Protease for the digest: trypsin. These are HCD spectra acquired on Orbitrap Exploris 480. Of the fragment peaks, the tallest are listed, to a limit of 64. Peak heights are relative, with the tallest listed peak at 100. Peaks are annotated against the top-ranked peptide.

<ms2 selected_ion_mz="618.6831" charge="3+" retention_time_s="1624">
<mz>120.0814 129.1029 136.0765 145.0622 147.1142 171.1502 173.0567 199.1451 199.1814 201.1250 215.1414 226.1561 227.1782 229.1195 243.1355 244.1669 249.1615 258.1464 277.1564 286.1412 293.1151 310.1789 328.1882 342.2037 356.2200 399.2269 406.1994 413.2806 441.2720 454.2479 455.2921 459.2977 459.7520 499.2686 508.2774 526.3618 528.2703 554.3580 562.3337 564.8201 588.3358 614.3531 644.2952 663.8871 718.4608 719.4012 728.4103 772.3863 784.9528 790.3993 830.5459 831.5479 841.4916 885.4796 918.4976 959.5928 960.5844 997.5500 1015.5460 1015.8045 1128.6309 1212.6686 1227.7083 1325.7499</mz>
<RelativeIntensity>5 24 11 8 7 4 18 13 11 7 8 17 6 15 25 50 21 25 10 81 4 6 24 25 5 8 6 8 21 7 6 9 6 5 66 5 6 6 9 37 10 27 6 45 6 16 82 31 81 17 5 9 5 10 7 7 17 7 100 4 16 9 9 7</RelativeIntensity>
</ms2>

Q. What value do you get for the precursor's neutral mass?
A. 1853.027 Da, found by subtracting 1.00728 from the m/z and multiplying the difference by 3.

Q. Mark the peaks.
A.
129.1029: y1-H2O
145.0622: a2
147.1142: y1
171.1502: int VV-CO
173.0567: b2
199.1451: int VV
199.1814: int LL-CO
201.1250: int EV-CO
215.1414: int LE-CO
226.1561: y2-H2O
227.1782: int LL
229.1195: int EV
243.1355: int LE
244.1669: y2
258.1464: a3
286.1412: b3
310.1789: int EVV-H2O
328.1882: int EVV
342.2037: int LEV
356.2200: int LLE
399.2269: b4
441.2720: int LEVV
455.2921: int LLEV
459.2977: y4
459.7520: y8^2
499.2686: y9-H2O^2
508.2774: y9^2
528.2703: b5
564.8201: y10^2
588.3358: y5
614.3531: y11^2
644.2952: int PKSDES
663.8871: y12^2
719.4012: y13-H2O^2
728.4103: y13^2
772.3863: y7-H2O
784.9528: y14^2
790.3993: y7
841.4916: y15^2
918.4976: y8
1015.5460: y9
1128.6309: y10
1227.7083: y11

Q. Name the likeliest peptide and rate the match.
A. DGLLEVVLPKSDESKPK, almost certain, 99%

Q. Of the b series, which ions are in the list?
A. b2, b3, b4 and b5.

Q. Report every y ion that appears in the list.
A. y1, y2, y4, y5, y7, y8, y9, y10, y11, y12, y13, y14 and y15.

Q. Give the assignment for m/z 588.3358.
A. The signal at m/z 588.3358 corresponds to y5, namely the last 5 residues (ESKPK), charge 1+.